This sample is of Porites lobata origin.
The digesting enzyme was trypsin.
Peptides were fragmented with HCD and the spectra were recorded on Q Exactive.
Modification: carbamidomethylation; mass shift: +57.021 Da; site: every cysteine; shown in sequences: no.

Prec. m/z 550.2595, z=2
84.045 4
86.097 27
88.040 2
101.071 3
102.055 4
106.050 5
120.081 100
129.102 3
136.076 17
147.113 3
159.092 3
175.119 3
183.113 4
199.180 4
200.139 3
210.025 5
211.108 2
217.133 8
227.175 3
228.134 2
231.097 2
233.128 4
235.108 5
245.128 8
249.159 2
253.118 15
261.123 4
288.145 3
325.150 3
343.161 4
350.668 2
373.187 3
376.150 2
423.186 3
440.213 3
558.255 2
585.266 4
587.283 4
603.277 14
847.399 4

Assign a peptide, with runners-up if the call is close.
#1 QVDPYPFFS - near certain, 99%

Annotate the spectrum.
120.081 [imm(F)], 136.076 [imm(Y)], 253.118 [y2], 603.277 [b5], 217.133 [int(PF-CO)], 245.128 [int(PF)], 235.108 [y2-H2O], 106.050 [y1], 233.128 [int(PY-CO)], 585.266 [b5-H2O], 261.123 [int(PY)], 84.045 [imm(Q-NH3)], 343.161 [b3], 847.399 [b7], 101.071 [a1], 325.150 [b3-H2O], 423.186 [b4-NH3], 200.139 [a2], 440.213 [b4], 228.134 [b2], 376.150 [int(DPY)], 211.108 [b2-NH3], 88.040 [y1-H2O]